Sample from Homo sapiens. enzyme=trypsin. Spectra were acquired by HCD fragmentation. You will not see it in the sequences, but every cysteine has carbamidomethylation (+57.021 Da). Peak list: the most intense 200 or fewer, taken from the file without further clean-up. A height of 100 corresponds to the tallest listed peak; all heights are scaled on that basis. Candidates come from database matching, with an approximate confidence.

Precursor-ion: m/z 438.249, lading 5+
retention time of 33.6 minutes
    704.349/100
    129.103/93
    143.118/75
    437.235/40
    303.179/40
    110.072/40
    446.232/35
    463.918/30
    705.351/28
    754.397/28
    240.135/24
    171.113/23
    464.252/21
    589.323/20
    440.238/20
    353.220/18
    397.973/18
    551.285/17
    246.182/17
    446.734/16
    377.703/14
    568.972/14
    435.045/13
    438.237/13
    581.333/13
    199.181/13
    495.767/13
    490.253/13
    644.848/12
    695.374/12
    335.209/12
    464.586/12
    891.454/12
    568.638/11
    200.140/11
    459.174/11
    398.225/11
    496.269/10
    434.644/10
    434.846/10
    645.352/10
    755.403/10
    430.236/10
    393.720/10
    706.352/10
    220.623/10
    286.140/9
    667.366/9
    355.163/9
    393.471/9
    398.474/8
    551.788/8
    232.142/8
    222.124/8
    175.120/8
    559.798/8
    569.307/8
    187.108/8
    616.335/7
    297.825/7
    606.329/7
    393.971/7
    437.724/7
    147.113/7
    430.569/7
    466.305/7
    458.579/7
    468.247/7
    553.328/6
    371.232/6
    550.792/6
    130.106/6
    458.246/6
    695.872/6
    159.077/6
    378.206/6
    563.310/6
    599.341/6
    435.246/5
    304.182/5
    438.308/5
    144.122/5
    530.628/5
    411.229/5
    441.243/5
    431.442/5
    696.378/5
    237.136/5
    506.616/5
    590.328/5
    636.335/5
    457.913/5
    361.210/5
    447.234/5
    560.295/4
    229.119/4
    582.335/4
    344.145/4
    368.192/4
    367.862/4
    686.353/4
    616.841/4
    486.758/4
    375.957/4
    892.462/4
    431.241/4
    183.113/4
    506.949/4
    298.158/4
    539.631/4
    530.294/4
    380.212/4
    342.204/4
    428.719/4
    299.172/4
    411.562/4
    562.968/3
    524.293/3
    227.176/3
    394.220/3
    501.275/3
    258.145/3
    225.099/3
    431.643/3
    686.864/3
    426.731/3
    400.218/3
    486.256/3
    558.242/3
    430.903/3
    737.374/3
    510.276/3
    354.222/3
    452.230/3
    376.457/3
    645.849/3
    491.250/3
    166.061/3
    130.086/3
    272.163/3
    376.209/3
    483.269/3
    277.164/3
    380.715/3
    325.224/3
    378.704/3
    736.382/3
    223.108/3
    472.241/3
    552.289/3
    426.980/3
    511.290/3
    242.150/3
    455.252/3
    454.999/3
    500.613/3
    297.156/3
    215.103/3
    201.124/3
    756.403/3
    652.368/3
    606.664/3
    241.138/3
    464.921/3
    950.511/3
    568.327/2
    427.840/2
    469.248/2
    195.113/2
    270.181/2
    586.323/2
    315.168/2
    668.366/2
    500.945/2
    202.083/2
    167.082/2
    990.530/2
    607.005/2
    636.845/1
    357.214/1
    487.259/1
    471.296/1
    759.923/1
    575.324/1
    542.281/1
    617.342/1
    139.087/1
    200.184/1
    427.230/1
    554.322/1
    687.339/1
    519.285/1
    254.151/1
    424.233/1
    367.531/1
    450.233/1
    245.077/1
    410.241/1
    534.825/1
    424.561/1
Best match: EKLIDAKTGLQVHSNLHAGR - 99%
Modified residues: none
Formula: C94H159N31O29
Calculated mass: 2186.1920 Da
Cleavages seen: 18 of 19
Protein: Basic helix-loop-helix ARNT-like protein 2 (BMAL2, Q8WYA1)
Protein's organism: Homo sapiens
Neutral mass: 2186.209 Da
Identified fragments:
175.120	y1 +R
232.142	y2 +G
303.179	y3 +A
440.238	y4 +H
220.623	y4^2
553.328	y5 +L
277.164	y5^2
667.366	y6 +N
754.397	y7 +S
377.703	y7^2
891.454	y8 +H
446.232	y8^2
297.825	y8^3
990.530	y9 +V
495.767	y9^2
559.798	y10^2 +Q
616.335	y11^2 +L
411.229	y11^3
644.848	y12^2 +G
430.236	y12^3
695.374	y13^2 +T
463.918	y13^3
506.616	y14^3 +K
530.294	y15^3 +A
568.638	y16^3 +D
606.329	y17^3 +I
258.145	b2 +EK
371.232	b3 +L
599.341	b5 +ID
357.214	b10^3
736.382	y7-H2O
737.374	y7-NH3
486.758	y9-H2O^2
550.792	y10-H2O^2
551.285	y10-NH3^2
636.335	y12-NH3^2
686.864	y13-NH3^2
240.135	b2-H2O
353.220	b3-H2O
466.305	b4-H2O
581.333	b5-H2O
652.368	b6-H2O
434.644	precursor-H2O^5
434.846	precursor-NH3^5
143.118	GL-CO internal
159.077	TG internal
171.113	GL internal
199.181	LI-CO internal
200.140	AK internal
201.124	ID-CO internal
202.083	SN internal
225.099	HS internal
227.176	LI internal
229.119	ID internal
237.136	VH internal
242.150	LQ internal
254.151	TGL-H2O internal
272.163	TGL internal
299.172	GLQ internal
315.168	DAK internal
342.204	LID internal
400.218	TGLQ internal
452.230	QVHS internal
110.072	immonium H
144.122	GL-CO internal M+1
200.184	LI-CO internal M+1
241.138	b2-H2O M+1
298.158	y8^3 M+1
304.182	y3 M+1
354.222	b3-H2O M+1
378.206	y7^2 M+1
378.704	y7^2 M+2
411.562	y11^3 M+1
430.569	y12^3 M+1
430.903	y12^3 M+2
431.241	y12^3 M+3
435.045	precursor-NH3^5 M+1
435.246	precursor-NH3^5 M+2
441.243	y4 M+1
446.734	y8^2 M+1
447.234	y8^2 M+2
464.252	y13^3 M+1
464.586	y13^3 M+2
464.921	y13^3 M+3
487.259	y9-H2O^2 M+1
496.269	y9^2 M+1
506.949	y14^3 M+1
530.628	y15^3 M+1
551.788	y10-NH3^2 M+1
552.289	y10-NH3^2 M+2
560.295	y10^2 M+1
568.972	y16^3 M+1
569.307	y16^3 M+2
582.335	b5-H2O M+1
606.664	y17^3 M+1
616.841	y11^2 M+1
617.342	y11^2 M+2
645.352	y12^2 M+1
645.849	y12^2 M+2
668.366	y6 M+1
695.872	y13^2 M+1
696.378	y13^2 M+2
755.403	y7 M+1
756.403	y7 M+2
892.462	y8 M+1